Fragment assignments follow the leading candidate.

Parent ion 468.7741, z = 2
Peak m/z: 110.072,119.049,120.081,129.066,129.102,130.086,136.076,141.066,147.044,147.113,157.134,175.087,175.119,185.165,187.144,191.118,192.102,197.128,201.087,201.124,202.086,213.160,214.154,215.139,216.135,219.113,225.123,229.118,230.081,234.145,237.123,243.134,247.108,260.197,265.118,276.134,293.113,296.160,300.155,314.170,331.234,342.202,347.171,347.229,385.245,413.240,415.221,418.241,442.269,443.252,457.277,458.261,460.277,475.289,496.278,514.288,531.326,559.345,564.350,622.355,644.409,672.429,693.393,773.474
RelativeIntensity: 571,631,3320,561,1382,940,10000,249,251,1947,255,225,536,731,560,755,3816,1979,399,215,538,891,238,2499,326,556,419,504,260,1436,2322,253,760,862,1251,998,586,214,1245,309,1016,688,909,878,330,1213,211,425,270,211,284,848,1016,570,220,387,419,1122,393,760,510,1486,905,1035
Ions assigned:
  147.113 y1 +K
  260.197 y2 +I
  331.234 y3 +A
  460.277 y4 +E
  559.345 y5 +V
  672.429 y6 +L
  773.474 y7 +T
  265.118 b2 +YT
  129.102 y1-H2O
  130.086 y1-NH3
  442.269 y4-H2O
  443.252 y4-NH3
  247.108 b2-H2O
  237.123 a2
  296.160 int. EAI-H2O
  300.155 int. VEA
  314.170 int. EAI
  342.202 int. LVE
  413.240 int. LVEA
  136.076 immonium Y
Peptide matches: {"YTLVEAIK": "very high, 99%"}
Calculated monoisotopic mass: 935.5328 Da; Precursor mass error: +0.9 ppm; Intensity explained: 47%; Cleavages seen: 7 of 7; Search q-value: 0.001

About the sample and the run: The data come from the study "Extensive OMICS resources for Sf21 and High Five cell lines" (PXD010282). Species in the dataset: Spodoptera frugiperda and Trichoplusia ni. Recorded for this sample: strain: Sf21; material: cells; extract: tryptic peptides, high pH reversed-phase prefractionated; method: MaxQuant Andromeda peak list, HCD FTMS. The peptides result from digestion with trypsin. The software merged each recognised isotope cluster into one peak at charge 1.